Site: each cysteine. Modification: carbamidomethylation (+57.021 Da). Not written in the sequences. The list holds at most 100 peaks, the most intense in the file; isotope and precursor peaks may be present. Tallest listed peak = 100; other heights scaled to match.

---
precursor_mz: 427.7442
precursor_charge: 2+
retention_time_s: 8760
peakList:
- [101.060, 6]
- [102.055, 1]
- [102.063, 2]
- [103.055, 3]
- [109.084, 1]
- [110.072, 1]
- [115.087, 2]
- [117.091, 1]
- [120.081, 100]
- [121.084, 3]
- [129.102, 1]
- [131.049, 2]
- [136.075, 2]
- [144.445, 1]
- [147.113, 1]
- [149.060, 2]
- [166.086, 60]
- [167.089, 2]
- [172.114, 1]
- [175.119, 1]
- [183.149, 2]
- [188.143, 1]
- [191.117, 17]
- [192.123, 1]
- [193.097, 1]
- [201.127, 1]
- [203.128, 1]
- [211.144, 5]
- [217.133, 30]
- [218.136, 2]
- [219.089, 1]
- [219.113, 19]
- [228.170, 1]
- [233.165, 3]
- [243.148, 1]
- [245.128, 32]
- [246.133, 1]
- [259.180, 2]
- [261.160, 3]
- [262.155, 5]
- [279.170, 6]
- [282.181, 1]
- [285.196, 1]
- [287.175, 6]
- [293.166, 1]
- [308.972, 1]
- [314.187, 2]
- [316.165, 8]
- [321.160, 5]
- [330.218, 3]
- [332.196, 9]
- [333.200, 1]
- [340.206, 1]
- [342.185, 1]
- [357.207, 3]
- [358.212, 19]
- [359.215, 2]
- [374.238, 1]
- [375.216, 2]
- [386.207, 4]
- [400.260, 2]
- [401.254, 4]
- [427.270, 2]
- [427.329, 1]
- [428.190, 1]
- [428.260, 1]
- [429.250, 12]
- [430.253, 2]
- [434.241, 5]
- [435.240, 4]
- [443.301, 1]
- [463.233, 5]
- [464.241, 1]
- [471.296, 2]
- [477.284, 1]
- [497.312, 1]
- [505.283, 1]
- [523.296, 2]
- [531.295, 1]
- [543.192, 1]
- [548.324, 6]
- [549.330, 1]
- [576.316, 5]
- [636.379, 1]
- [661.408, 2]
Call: AFLPFLF - probable, 85%
Modifications: none | Molecular formula: C47H63N7O8 | Error: +0.0 ppm | Matched intensity: 73% | Backbone bonds with an ion: 4 of 6 | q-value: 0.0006 | Stretches of unproven order: A1-F2, P4-F5
Fragment ions: y1 (166.086), y2 (279.170), y4 (523.296), y5 (636.379), b2 (219.113), b3 (332.196), b5 (576.316), y2-H2O (261.160), y4-H2O (505.283), b3-H2O (314.187), a2 (191.117), a5 (548.324), int LP-CO (183.149), int LP (211.144), int PF-CO (217.133), int PF (245.128), int FLP (358.212), int LPFL (471.296), immonium F (120.081), immonium F 13C (121.084), y1 13C (167.089), a2 13C (192.123), int PF-CO 13C (218.136), int PF 13C (246.133), b3 13C (333.200), int FLP 13C (359.215), a5 13C (549.330)

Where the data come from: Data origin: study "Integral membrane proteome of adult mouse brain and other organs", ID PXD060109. The material is from Mus musculus. Experimental condition: genotype: wild type; material: lung; extract: integral membrane fraction (carbonate-extracted); time: adult. Digestion protease: trypsin.